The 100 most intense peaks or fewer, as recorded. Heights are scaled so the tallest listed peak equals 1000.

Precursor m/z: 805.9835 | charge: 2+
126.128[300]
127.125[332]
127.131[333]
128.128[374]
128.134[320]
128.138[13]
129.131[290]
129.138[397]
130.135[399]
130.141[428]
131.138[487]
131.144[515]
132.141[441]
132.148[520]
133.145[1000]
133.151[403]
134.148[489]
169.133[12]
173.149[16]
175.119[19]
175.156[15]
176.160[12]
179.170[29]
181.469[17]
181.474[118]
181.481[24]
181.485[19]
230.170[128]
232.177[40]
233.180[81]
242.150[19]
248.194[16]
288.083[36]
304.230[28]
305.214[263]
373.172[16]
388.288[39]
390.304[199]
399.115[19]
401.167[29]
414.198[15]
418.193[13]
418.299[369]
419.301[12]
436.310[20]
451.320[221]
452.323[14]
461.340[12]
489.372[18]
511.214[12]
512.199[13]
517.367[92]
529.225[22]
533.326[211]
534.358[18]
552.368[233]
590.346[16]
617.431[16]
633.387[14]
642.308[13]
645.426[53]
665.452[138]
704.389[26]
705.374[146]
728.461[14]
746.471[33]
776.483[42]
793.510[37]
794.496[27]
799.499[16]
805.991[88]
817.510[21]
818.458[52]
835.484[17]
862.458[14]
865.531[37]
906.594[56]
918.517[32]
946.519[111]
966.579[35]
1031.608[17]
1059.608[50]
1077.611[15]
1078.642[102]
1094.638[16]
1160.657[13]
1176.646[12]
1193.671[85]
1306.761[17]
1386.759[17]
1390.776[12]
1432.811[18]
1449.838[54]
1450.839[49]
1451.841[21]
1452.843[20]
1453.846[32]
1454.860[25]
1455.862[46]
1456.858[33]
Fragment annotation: reporter ion (133.145), reporter ion (132.148), reporter ion (131.144), reporter ion (134.148), reporter ion (131.138), reporter ion (132.141), reporter ion (130.141), reporter ion (133.151), reporter ion (130.135), reporter ion (129.138), reporter ion (128.128), b1 (418.299), reporter ion (127.131), reporter ion (127.125), reporter ion (128.134), reporter ion (126.128), reporter ion (129.131), tag ion (305.214), y2 (552.368), y1 (451.320), b2 (533.326), a1 (390.304), b4 (705.374), y3 (665.452), b6 (946.519), y7 (1078.642), y8 (1193.671), y5 (906.594), b5 (818.458), b7 (1059.608), y4-NH3 (776.483), y4 (793.510), internal N[Deamidated]GD (288.083), a6 (918.517), internal N[Deamidated]GDL (401.167), internal LQ (242.150), y2-H2O (534.358), a7 (1031.608), b3 (590.346), internal GDLQ (414.198), y1 M+1 (452.323), b8 (1160.657), reporter ion (128.138), y8-NH3 (1176.646), b1 M+1 (419.301)
Ranked matches:
1. [TMTpro]-IN[Deamidated]GDLQITK[TMTpro] (prob. 99%)
PTMs: a TMTpro tag on the N-terminus, deamidation on N2 and a TMTpro tag on K9
Formula: C59[13C]14H125N13[15N]4O22
Calculated monoisotopic mass: 1609.9536 Da
Backbone bonds with an ion: 8 of 8
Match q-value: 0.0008
Measured neutral mass: 1609.952 Da
Order not fixed by the main ion series: none

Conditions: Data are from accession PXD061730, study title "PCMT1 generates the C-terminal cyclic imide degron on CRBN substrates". Species listed for the study: Homo sapiens and Mus musculus. Conditions of this sample: run type: fraction series; material: hippocampus; tmt channels: wild type and Crbn knockout mice (4 each); fraction: 14. Protease used: trypsin. The measurements used Orbitrap Eclipse as the mass spectrometer and HCD for fragmentation.